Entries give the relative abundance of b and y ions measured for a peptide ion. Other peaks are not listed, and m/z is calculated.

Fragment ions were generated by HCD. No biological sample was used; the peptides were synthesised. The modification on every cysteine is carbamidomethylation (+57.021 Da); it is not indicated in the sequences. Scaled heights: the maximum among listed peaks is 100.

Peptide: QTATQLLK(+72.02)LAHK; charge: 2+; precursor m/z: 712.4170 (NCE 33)
m=147.113;h=22 [y1]
m=230.114;h=63 [b2]
m=284.172;h=67 [y2]
m=301.151;h=19 [b3]
m=355.209;h=47 [y3]
m=402.198;h=12 [b4]
m=447.792;h=2 [y7++]
m=468.293;h=51 [y4]
m=511.821;h=3 [y8++]
m=530.257;h=3 [b5]
m=562.345;h=9 [y9++]
m=597.864;h=4 [y10++]
m=639.364;h=9 [b11++]
m=643.341;h=3 [b6]
m=668.409;h=72 [y5]
m=756.425;h=2 [b7]
m=781.493;h=100 [y6]
m=894.577;h=82 [y7]
m=1022.636;h=39 [y8]
m=1123.683;h=61 [y9]
m=1194.720;h=49 [y10]
m=1277.721;h=3 [b11]
m=1295.768;h=7 [y11]

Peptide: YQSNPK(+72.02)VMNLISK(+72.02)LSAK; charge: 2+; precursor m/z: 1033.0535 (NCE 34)
m=147.113;h=28 [y1]
m=218.150;h=14 [y2]
m=292.129;h=100 [b2]
m=305.182;h=52 [y3]
m=379.161;h=18 [b3]
m=418.266;h=32 [y4]
m=493.204;h=13 [b4]
m=590.257;h=10 [b5]
m=618.382;h=20 [y5]
m=705.414;h=72 [y6]
m=786.955;h=29 [y13++]
m=818.498;h=38 [y7]
m=931.582;h=26 [y8]
m=1045.625;h=42 [y9]
m=1176.666;h=86 [y10]
m=1275.734;h=40 [y11]
m=1475.850;h=17 [y12]
m=1572.903;h=52 [y13]

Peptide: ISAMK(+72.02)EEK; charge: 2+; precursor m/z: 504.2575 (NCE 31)
m=147.113;h=8 [y1]
m=201.123;h=56 [b2]
m=272.160;h=7 [b3]
m=368.681;h=12 [y5++]
m=403.201;h=14 [b4]
m=404.199;h=6 [y6++]
m=405.198;h=14 [y3]
m=605.314;h=21 [y4]
m=736.355;h=28 [y5]
m=807.392;h=68 [y6]
m=894.424;h=100 [y7]